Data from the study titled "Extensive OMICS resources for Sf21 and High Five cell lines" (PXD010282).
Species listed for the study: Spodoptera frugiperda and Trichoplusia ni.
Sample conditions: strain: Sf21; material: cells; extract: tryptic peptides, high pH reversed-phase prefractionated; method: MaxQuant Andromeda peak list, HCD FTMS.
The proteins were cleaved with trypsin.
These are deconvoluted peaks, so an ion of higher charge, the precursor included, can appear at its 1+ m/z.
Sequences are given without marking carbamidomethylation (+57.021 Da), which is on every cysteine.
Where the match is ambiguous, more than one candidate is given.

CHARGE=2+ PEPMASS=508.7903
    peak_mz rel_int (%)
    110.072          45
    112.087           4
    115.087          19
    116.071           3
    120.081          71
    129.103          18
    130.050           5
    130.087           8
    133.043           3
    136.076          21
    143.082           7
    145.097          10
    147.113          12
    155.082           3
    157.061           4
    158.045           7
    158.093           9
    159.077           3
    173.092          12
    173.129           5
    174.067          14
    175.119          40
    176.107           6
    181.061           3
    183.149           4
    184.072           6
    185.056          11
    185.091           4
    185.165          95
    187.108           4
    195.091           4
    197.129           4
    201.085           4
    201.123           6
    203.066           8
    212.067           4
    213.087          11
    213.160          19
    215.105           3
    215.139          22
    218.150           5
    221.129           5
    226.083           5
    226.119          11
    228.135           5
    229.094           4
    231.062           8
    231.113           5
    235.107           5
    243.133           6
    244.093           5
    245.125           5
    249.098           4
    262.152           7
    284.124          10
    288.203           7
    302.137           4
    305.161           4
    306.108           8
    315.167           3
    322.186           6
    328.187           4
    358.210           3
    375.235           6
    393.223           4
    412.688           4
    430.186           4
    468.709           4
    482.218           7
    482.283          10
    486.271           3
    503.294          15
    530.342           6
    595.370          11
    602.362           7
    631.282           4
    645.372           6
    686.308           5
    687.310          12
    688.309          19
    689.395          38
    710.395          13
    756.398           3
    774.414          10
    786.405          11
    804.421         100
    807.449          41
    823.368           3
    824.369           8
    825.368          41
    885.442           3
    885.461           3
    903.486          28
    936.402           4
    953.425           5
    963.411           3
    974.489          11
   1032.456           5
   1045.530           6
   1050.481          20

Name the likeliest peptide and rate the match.
IVDSVQLSR 0.99

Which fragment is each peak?
112.087,immonium R-NH3
158.093,y1-NH3+
175.119,y1+
185.165,a2+
213.160,b2+
245.125,y2-NH3+
262.152,y2+
284.124,internal VDS-H2O
302.137,internal VDS
315.167,internal SVQ
328.187,b3+
358.210,y3-NH3+
375.235,y3+
486.271,y4-NH3+
503.294,y4+
602.362,y5+
689.395,y6+
786.405,y7-H2O+
804.421,y7+
903.486,y8+

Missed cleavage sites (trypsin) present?
It has none.

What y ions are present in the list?
y1, y2, y3, y4, y5, y6, y7 and y8.